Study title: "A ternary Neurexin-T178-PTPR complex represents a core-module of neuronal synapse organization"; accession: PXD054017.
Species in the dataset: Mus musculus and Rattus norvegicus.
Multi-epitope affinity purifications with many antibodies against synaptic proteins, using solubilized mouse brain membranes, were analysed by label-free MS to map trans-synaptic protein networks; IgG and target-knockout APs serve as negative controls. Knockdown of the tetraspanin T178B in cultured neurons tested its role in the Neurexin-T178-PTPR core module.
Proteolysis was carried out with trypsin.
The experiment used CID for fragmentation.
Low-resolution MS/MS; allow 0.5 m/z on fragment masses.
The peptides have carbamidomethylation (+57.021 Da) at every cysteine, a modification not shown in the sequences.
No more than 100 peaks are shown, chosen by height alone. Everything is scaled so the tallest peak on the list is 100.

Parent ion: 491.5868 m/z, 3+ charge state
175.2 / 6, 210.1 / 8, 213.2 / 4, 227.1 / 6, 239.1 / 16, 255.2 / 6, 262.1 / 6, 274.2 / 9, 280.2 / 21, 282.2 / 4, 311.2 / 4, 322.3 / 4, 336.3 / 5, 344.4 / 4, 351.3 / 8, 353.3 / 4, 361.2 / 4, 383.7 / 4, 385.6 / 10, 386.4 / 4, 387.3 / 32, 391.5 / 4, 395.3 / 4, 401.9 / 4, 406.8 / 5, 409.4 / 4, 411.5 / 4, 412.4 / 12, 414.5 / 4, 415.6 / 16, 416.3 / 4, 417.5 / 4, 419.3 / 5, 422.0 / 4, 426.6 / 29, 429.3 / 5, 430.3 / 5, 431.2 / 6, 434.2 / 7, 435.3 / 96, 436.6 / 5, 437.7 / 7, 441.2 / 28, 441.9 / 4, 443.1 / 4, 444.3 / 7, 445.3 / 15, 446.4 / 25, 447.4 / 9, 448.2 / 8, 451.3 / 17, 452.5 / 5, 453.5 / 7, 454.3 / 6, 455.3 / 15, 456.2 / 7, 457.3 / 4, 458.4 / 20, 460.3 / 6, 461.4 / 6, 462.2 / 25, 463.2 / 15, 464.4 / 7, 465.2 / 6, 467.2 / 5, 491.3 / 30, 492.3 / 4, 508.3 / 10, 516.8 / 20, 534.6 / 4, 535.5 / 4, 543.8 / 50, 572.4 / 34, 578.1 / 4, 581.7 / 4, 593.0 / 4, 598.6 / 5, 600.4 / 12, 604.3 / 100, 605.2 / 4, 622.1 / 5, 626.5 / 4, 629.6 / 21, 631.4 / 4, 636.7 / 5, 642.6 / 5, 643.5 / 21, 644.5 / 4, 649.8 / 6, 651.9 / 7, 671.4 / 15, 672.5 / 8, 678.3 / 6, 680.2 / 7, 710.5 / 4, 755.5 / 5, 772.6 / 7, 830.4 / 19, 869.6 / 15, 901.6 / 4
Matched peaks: 175.2 -> y1 | 274.2 -> y2 | 322.3 -> y6(2+) | 387.3 -> y3 | 415.6 -> b7(2+) | 435.3 -> y8(2+) | 441.2 -> b4 | 451.3 -> b8(2+) | 458.4 -> y4 | 516.8 -> y9(2+) | 543.8 -> b10(2+) | 572.4 -> y5 | 600.4 -> b11(2+) | 604.3 -> b5 | 605.2 -> b5 isotope | 643.5 -> y6 | 644.5 -> y6 isotope | 772.6 -> y7 | 830.4 -> b7 | 869.6 -> y8
First choice: QTT[Dehydrated]QYPEANALVR (0.65); QT[Dehydrated]TQYPEANALVR (0.20)
Same sequence; the site is what is uncertain.
Measured neutral mass: 1471.739 Da